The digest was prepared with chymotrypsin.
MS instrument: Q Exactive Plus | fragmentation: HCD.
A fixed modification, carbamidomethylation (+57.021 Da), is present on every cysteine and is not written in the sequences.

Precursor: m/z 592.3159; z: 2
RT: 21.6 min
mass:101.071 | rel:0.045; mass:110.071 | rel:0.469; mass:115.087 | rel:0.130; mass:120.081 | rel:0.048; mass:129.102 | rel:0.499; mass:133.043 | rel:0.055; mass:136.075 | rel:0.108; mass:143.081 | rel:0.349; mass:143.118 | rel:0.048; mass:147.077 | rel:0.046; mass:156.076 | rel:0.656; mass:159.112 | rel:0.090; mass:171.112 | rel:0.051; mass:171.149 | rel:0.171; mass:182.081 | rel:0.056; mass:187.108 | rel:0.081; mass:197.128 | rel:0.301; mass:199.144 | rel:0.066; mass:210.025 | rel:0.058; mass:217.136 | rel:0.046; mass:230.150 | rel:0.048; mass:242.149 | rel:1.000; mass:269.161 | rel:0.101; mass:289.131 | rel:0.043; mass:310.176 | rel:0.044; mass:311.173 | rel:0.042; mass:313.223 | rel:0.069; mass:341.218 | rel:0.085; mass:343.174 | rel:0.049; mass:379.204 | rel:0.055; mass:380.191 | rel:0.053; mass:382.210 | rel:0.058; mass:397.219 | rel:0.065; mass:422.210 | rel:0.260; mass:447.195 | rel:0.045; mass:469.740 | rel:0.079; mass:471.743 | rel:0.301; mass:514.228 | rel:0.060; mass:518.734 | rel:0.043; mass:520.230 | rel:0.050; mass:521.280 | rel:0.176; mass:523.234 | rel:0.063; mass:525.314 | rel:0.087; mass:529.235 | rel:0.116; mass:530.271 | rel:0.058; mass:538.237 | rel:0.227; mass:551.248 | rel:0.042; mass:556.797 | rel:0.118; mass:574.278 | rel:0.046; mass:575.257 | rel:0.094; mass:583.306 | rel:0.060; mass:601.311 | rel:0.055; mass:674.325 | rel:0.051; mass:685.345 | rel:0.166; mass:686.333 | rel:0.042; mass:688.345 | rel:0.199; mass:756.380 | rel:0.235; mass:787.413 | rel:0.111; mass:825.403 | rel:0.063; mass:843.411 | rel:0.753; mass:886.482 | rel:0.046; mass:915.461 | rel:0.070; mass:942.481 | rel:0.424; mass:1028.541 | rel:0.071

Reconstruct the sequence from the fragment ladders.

Precursor m/z 592.3159, charge 2+, neutral mass 1182.617 Da.

The y-ion series, read from the C-terminus, with a start of 19.018 (water plus a proton):
y1 156.076: +137.058 = H
y2 269.161: +113.085 = L/I
y3 397.219: +128.058 = Q
y4 525.314: +128.095 = K
y5 685.345: +160.031 = C(+57.02)
y6 756.380: +71.035 = A
y7 843.411: +87.031 = S
y8 942.481: +99.070 = V
Gap between the last y ion and the whole peptide (MH+): 241.14 = a gap, perhaps L/I + Q

Starting from a proton (1.007), the b series reads from the N-terminus:
b2 143.081: +142.074 = a mass that would fit A + A
b3 242.149: +99.068 = V
b4 341.218: +99.069 = V
b ion 787.413: +446.195 = an unread stretch
b ion 915.461: +128.048 = Q
What is left from the last b ion to MH+ less water: 250.15 = a gap, perhaps H + L/I

These singly charged ions give only part of the sequence: [gap 142.074]VVSACKQLH. Read L as L or I.

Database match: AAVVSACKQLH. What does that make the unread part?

AA accounts for the 142.074 gap (calc. 142.074).
Whole peptide: calculated 1182.618 Da, measured 1182.617.

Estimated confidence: firm, 99%
Peak identities: y_1 (156.076), y_2 (269.161), y_3 (397.219), y_4 (525.314), y_5 (685.345), y_5^2+ (343.174), y_6 (756.380), y_7 (843.411), y_7^2+ (422.210), y_8 (942.481), y_8^2+ (471.743), y_9^2+ (521.280), y_10^2+ (556.797), b_2 (143.081), b_3 (242.149), b_4 (341.218), b_8 (787.413), b_9 (915.461), y_3-NH3 (380.191), y_7-H2O (825.403), a_2 (115.087), a_4 (313.223), precursor-H2O^2+ (583.306), internal AV-CO (143.118), internal VS-CO (159.112), internal AV (171.112), internal VV-CO (171.149), internal VS (187.108), internal VV (199.144), internal CK (289.131), internal CKQL (530.271), Imm-Q (101.071), Imm-H (110.071), Imm-C(cam) (133.043)